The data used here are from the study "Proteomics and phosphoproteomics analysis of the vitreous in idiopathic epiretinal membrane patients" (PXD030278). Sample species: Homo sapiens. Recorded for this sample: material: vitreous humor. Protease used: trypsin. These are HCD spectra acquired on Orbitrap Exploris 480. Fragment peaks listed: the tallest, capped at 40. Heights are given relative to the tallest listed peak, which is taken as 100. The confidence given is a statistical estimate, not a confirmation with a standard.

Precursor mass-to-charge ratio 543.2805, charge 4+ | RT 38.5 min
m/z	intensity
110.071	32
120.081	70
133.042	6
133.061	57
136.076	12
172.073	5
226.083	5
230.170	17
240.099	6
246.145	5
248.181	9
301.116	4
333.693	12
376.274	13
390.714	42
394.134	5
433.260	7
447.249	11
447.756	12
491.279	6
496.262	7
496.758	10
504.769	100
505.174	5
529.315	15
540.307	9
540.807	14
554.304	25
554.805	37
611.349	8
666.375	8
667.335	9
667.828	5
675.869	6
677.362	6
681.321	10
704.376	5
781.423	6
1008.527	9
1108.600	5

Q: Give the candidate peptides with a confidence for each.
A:
#1 (tmt)-LGEHNIDVLEGNEQFIN (0.99)

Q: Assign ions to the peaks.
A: 110.071: imm H, 120.081: imm F, 133.061: y1, 172.073: int GN, 230.170: intact tag, 246.145: y2, 301.116: int EGN, 333.693: b4^2, 390.714: b5^2, 447.249: b6^2, 496.262: b7-NH3^2, 504.769: b7^2, 529.315: b3, 554.304: b8^2, 666.375: b4, 1008.527: b7

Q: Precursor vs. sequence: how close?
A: The mass error is +1.1 ppm, as the calculated m/z is 543.2799.